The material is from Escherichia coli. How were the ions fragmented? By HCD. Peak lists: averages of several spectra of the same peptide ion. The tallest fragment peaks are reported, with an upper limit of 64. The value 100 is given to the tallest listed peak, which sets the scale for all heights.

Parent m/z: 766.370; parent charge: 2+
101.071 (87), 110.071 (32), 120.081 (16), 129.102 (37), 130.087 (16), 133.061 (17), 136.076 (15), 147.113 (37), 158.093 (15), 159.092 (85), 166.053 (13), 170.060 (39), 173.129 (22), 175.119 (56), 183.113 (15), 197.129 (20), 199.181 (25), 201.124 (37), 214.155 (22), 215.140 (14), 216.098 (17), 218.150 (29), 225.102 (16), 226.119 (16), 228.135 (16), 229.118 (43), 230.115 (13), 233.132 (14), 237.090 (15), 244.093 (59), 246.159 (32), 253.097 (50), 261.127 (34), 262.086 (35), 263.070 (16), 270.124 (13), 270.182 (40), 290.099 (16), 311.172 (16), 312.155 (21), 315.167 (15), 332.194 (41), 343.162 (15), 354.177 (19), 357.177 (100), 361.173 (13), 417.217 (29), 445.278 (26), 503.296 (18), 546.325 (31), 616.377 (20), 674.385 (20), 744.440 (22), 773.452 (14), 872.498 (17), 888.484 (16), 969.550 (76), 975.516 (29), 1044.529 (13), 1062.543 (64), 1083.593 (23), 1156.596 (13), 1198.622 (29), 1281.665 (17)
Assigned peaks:
Q immonium: 101.07
y1-NH3: 158.09
W immonium: 159.09
y1: 175.12
b2-CH4SO: 270.12
internal-PQQ: 354.18
y4: 503.30
y5: 616.38
y6: 744.44
y7: 872.50
y8: 969.55
y9: 1083.59
y10: 1198.62
y11-CH4SO: 1281.67
First choice: WM[+15.9949]DNPQQLNTLR (confidence 0.95)
PTMs: oxidation on M2
Matched intensity: 27%
Cleavages seen: 8 of 11
Order taken from the database: W1-M2, N9-L11